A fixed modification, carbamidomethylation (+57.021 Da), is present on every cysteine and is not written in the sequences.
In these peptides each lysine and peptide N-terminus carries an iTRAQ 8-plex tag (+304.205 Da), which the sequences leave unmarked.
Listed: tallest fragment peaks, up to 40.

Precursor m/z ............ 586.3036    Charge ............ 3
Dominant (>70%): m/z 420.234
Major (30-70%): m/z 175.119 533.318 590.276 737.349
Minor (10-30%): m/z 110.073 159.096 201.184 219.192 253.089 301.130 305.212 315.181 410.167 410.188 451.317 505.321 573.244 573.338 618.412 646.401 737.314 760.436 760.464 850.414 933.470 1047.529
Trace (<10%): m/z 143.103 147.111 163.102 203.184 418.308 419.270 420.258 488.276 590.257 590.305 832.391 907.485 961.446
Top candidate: DLINM[+15.9949]LFYHDR
Confidence: 0.99
Modifications: oxidation on M5
Elemental formula: C72[13C]7H121N20[15N]O22S
Calculated monoisotopic mass: 1755.8921 Da
Error: -1.8 ppm
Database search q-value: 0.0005
Residues whose order the peaks leave open: Y8-D10
Assignments: immonium H (110.073), y1 (175.119), int. YH (301.130), intact tag (305.212), b1 (420.234), a2 (505.321), b2 (533.318), y4-NH3 (573.244), y4 (590.276), a3 (618.412), b3 (646.401), y5 (737.349), b4 (760.464), y6 (850.414), b5 (907.485)

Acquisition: Organism of origin: Felis catus. Conditions of this sample: time: 7 days post-infection. Digestion protease: trypsin. The instrument was TripleTOF 5600.